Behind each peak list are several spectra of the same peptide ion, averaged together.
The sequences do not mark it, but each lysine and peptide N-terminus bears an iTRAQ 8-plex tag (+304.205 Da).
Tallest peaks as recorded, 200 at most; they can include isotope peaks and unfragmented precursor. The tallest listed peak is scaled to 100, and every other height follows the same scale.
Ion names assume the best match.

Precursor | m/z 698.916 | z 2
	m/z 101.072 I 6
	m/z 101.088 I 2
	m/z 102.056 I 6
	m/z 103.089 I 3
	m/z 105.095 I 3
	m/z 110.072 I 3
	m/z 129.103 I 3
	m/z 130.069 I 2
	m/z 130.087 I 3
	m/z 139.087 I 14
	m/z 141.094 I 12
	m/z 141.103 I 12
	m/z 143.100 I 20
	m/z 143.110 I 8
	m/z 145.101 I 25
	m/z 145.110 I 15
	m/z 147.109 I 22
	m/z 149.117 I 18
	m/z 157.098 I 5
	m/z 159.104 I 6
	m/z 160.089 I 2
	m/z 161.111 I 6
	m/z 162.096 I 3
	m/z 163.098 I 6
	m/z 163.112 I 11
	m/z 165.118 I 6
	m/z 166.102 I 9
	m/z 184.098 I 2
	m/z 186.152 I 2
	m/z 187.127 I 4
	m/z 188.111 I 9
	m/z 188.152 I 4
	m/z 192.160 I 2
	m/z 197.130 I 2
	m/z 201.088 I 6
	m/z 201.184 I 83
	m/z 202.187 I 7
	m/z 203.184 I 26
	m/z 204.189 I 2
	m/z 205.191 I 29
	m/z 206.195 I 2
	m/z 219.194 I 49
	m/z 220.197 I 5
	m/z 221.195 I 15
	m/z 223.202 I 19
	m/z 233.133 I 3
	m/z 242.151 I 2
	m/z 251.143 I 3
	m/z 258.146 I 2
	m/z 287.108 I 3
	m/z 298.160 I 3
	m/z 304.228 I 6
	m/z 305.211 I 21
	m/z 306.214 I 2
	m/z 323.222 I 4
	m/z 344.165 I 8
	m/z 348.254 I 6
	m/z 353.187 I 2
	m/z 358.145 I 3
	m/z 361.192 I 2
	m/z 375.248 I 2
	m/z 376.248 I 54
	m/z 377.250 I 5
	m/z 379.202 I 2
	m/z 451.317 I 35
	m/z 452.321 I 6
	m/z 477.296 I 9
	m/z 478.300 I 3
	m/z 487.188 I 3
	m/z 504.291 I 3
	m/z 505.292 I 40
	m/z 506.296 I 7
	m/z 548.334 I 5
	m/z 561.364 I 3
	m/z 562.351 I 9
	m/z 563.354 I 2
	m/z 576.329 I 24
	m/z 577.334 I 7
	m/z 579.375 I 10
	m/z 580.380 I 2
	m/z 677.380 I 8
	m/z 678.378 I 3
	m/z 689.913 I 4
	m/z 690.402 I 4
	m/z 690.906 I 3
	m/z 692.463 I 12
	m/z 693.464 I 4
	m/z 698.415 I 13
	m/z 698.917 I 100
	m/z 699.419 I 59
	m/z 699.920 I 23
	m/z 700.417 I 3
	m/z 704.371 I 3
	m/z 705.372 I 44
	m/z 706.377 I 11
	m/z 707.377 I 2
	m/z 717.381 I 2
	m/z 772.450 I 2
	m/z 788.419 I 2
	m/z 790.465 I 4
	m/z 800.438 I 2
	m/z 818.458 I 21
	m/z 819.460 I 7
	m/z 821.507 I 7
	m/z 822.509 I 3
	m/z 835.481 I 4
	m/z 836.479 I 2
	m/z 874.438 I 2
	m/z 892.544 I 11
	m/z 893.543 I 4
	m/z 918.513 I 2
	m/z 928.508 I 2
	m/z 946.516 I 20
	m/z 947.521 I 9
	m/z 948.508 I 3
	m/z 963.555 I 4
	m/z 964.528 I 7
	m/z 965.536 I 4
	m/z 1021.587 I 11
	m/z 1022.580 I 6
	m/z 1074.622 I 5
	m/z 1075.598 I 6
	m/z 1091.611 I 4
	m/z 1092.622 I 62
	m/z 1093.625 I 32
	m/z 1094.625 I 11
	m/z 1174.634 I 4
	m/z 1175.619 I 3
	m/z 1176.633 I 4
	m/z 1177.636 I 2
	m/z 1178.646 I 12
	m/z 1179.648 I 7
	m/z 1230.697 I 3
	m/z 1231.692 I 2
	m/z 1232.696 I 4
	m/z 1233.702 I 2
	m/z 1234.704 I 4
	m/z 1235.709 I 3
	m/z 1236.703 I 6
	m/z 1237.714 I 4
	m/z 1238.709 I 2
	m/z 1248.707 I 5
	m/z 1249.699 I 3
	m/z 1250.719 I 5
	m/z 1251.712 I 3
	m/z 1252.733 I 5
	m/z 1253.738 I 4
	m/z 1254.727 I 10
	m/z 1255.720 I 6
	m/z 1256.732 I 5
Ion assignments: 451.32 y1 +K, 579.38 y2 +Q, 692.46 y3 +L, 821.51 y4 +E, 892.54 y5 +A, 1021.59 y6 +E, 376.25 b1 +A, 505.29 b2 +E, 576.33 b3 +A, 705.37 b4 +E, 818.46 b5 +L, 946.52 b6 +Q, 561.36 y2-H2O, 562.35 y2-NH3, 800.44 b5-H2O, 928.51 b6-H2O, 348.25 a1, 477.30 a2, 548.33 a3, 677.38 a4, 790.47 a5, 918.51 a6, 689.91 p-H2O++, 690.40 p-NH3++, 698.92 p++, 101.07 Q immonium, 102.06 E immonium, 305.21 intact tag, 306.21 intact tag isotope, 377.25 b1 isotope, 452.32 y1 isotope, 478.30 a2 isotope, 506.30 b2 isotope, 563.35 y2-NH3 isotope, 577.33 b3 isotope, 580.38 y2 isotope, 678.38 a4 isotope, 690.91 p-NH3++ isotope, 693.46 y3 isotope, 699.42 p++ isotope, 699.92 p++ 2nd isotope, 700.42 p++ 3rd isotope, 706.38 b4 isotope, 707.38 b4 2nd isotope, 819.46 b5 isotope, 822.51 y4 isotope, 893.54 y5 isotope, 947.52 b6 isotope, 948.51 b6 2nd isotope, 1022.58 y6 isotope
First choice: AEAELQK
Reliability: secure
Not ruled out: none in contention
PTMs: only the fixed ones; Formula: C47[13C]14H105N15[15N]2O19; Monoisotopic mass: 1395.8183 Da; Explained intensity: 45%; Bond coverage: 6 of 6; Order taken from the database: none

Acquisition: The sample analysed here came from Escherichia coli. Fragmentation: HCD.